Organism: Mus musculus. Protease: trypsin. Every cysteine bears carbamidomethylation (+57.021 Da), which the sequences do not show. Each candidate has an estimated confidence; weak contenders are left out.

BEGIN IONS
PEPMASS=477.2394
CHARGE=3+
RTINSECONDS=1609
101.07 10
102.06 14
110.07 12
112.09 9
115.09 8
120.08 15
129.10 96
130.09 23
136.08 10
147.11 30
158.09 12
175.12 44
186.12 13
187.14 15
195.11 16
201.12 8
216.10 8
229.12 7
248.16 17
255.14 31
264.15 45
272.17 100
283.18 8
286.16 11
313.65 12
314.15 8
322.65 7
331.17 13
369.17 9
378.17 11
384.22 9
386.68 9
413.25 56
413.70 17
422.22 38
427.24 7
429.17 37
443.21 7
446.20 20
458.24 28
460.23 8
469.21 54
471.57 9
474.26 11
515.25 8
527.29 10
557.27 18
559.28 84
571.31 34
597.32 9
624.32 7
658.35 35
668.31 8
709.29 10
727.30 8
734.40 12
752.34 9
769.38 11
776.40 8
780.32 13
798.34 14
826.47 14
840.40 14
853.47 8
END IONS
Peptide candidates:
- [Formyl]-REDKSQVTGEPR - 85%
Modifications: formylation on the N-terminus
Formula: C57H96N20O23
Calculated mass: 1428.6957 Da
Mass error: +0.5 ppm
Backbone bonds with an ion: 10 of 11
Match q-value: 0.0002
Measured neutral mass: 1428.696 Da
Residues whose order the peaks leave open: R1-E2
Ions assigned: 101.07 Q immonium; 102.06 E immonium; 112.09 R-NH3 immonium; 158.09 y1-NH3; 175.12 y1; 255.14 y2-NH3; 272.17 y2; 313.65 b5-H2O++; 314.15 b2; 322.65 b5++; 378.17 b6-NH3++; 386.68 b6++; 429.17 b3; 458.24 y4; 471.57 prec-NH3+++; 515.25 b9++; 557.27 b4; 559.28 y5; 658.35 y6; 769.38 y7-NH3